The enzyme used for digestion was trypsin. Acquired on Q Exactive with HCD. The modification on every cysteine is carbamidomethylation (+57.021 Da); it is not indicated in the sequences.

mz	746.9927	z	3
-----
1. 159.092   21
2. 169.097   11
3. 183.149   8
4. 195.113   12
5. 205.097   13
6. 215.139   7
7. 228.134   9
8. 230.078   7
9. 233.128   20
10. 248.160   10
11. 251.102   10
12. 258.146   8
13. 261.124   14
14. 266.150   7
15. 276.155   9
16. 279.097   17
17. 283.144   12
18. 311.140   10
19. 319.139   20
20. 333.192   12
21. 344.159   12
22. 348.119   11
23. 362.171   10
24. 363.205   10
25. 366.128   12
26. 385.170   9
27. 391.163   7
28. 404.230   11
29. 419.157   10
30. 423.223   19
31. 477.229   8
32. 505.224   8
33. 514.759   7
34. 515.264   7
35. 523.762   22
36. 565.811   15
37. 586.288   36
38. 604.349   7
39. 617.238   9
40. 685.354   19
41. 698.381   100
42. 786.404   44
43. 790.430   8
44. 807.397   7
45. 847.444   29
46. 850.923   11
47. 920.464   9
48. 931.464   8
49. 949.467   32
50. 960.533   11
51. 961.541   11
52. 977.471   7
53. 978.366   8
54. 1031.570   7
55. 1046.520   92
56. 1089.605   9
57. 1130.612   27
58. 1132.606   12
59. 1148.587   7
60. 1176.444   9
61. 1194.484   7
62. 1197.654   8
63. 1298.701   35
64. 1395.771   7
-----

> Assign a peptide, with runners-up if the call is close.
FGNWENDDNTPYTVYFEK
Estimated probability: 99%
Lower-ranked matches: nothing close

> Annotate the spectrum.
159.09 = immonium W; 205.10 = b2; 258.15 = y2-H2O; 276.16 = y2; 319.14 = b3; 344.16 = internal TPY-H2O; 362.17 = internal TPY; 423.22 = y3; 477.23 = a4; 505.22 = b4; 514.76 = y8-H2O++; 515.26 = y8-H2O++ M+1; 523.76 = y8++; 586.29 = y4; 617.24 = b5-NH3; 685.35 = y5; 786.40 = y6; 931.46 = y7-H2O; 949.47 = y7; 978.37 = b8; 1046.52 = y8